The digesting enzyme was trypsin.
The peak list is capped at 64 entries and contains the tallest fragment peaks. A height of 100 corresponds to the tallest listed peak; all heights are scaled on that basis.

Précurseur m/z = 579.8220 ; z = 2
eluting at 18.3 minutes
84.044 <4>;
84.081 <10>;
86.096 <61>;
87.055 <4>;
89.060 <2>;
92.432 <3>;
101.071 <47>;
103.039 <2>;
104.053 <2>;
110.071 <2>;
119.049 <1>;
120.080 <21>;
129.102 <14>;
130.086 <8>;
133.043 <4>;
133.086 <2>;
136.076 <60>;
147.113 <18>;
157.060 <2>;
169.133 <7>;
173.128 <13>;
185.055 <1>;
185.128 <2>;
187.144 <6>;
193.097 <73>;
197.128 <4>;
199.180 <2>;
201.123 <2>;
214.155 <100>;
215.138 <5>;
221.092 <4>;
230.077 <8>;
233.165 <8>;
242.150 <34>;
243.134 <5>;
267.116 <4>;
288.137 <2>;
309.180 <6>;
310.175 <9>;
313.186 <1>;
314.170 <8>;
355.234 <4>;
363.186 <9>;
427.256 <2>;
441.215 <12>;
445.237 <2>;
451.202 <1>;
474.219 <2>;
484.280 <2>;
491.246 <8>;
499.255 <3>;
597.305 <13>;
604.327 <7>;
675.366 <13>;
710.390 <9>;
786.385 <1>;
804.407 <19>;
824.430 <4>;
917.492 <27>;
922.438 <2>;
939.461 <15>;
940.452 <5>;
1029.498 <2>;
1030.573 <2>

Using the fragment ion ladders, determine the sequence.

Neutral mass 1157.629 Da (precursor m/z 579.8220, 2+).

y ions in order from the C-terminus, measured from water plus a proton (19.018):
y1 147.113: +128.095 = K
y3 363.186: +216.073 = a gap (could be D + T, or E + S, in either order)
y4 491.246: +128.060 = Q
y5 604.327: +113.081 = L/I
y6 675.366: +71.039 = A
y7 804.407: +129.041 = E
y8 917.492: +113.085 = L/I
y9 1030.573: +113.081 = L/I
Remaining mass between the last y ion and MH+: 128.06 = A with the terminal +57.02

b ions in order from the N-terminus, measured from a proton (1.007):
b2 242.150: +241.143 = a gap (could be L/I + Q, in either order)
b3 355.234: +113.084 = L/I
b4 484.280: +129.046 = E

Sequence with mass gaps: (cam)-ALLEALQ[216.073]K. Read L as L or I.

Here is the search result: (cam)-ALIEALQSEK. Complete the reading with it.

216.073 Da is SE, whose residues add up to 216.075.
Whole peptide: calculated 1157.629 Da, measured 1157.629.

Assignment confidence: 0.85
Peak identities: 147.113 (y1); 363.186 (y3); 491.246 (y4); 604.327 (y5); 675.366 (y6); 804.407 (y7); 917.492 (y8); 1030.573 (y9); 242.150 (b2); 355.234 (b3); 484.280 (b4); 129.102 (y1-H2O); 130.086 (y1-NH3); 474.219 (y4-NH3); 101.071 (a1); 214.155 (a2); 185.128 (AL internal); 215.138 (IE-CO internal); 243.134 (IE internal); 313.186 (ALQ internal); 314.170 (IEA internal); 427.256 (LIEA internal); 84.044 (E-H2O immonium); 84.081 (K-NH3 immonium); 86.096 (L/I immonium)